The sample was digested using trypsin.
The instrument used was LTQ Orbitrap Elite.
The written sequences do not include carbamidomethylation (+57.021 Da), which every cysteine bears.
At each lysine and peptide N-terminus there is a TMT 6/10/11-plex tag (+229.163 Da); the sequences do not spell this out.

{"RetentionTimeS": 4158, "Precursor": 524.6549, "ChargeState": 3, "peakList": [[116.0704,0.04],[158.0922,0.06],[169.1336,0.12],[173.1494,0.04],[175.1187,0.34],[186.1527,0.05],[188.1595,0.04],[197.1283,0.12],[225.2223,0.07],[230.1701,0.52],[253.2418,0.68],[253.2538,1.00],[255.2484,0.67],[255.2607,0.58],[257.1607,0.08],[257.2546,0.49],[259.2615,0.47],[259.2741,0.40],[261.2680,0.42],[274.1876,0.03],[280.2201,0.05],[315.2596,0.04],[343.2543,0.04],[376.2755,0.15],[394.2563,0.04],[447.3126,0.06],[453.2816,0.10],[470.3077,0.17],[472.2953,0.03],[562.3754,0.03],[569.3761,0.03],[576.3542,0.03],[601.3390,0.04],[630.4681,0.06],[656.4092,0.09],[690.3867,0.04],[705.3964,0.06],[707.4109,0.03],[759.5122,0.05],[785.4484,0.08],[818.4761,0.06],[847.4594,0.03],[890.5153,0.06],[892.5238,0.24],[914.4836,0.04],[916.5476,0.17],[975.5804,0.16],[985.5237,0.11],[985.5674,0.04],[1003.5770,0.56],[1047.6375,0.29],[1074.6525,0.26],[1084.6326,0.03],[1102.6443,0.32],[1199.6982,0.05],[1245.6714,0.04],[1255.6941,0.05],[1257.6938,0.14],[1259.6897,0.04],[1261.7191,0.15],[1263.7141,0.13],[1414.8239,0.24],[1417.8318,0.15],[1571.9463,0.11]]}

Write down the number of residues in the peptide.
Length: 10 residues.

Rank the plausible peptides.
KAEESVPVVR
Conf.: 99%
Other possibilities: -

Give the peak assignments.
158.0922 = y1-NH3, 175.1187 = y1, 230.1701 = intact tag, 257.1607 = y2-NH3, 274.1876 = y2, 394.2563 = b3++, 453.2816 = y4-NH3, 470.3077 = y4, 569.3761 = y5, 630.4681 = a2, 656.4092 = y6, 759.5122 = a3, 785.4484 = y7, 914.4836 = y8, 916.5476 = b4, 975.5804 = a5, 985.5237 = y9, 985.5674 = b5-H2O, 1003.5770 = b5, 1074.6525 = a6, 1084.6326 = b6-H2O, 1102.6443 = b6, 1199.6982 = b7, 1571.9463 = parent

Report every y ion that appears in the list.
y1, y2, y4, y5, y6, y7, y8 and y9.

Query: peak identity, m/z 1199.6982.
The peak at m/z 1199.6982 comes from b7, that is, the first 7 residues (KAEESVP), charge 1+.

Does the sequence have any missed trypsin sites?
1 missed: after K1.

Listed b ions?
b3, b4, b5, b6 and b7.